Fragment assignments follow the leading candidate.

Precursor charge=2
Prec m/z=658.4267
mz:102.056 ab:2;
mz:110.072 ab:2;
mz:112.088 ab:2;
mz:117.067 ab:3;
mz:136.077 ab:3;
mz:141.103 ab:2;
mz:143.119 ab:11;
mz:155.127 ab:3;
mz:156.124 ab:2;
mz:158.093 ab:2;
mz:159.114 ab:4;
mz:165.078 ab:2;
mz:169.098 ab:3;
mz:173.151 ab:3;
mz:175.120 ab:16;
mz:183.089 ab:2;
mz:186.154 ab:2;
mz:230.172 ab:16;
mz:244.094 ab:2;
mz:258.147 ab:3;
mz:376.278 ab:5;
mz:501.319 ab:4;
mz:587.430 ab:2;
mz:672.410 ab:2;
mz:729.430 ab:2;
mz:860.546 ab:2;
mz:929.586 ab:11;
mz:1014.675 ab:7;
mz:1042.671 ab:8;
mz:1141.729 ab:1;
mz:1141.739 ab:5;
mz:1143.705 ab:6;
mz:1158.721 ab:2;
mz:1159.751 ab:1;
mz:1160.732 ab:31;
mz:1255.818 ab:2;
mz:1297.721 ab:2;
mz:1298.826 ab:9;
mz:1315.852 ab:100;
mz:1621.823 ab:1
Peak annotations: precursor at 1315.85 | whole tag at 230.17 | y1 at 175.12 | b4 at 929.59 | b5 at 1042.67 | a5 at 1014.68 | b6 at 1141.74 | y4 at 501.32 | y1-NH3 at 158.09 | b1 at 587.43 | Imm-E at 102.06 | Imm-R-NH3 at 112.09 | y6 at 729.43
Best match: (+229.16)-K(+229.16)VENIVR (prob. 98%)
PTMs: a TMT 6/10/11-plex tag on the N-terminus and a TMT 6/10/11-plex tag on K1
Elemental formula: C53[13C]8H108N14[15N]2O15
Cleavages seen: 5 of 6
From protein: Proline--tRNA ligase (proS, Q0K6Q0)
Taxon: Cupriavidus necator
Observed mass: 1314.839 Da
Order not fixed by the main ion series: V2-E3

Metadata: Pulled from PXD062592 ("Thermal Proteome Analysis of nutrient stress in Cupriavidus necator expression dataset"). Derived from Cupriavidus necator H16. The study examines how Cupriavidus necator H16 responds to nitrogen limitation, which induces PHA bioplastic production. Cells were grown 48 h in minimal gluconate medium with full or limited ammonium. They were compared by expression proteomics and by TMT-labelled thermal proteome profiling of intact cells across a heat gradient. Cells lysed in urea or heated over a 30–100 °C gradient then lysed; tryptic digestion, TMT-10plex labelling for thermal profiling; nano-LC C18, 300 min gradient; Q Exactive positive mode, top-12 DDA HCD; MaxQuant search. Experimental condition: strain: H16; material: cells. The peptides come from proteins digested with trypsin. The measurements were made on Q Exactive. These are deconvoluted peaks, so an ion of higher charge, the precursor included, can appear at its 1+ m/z.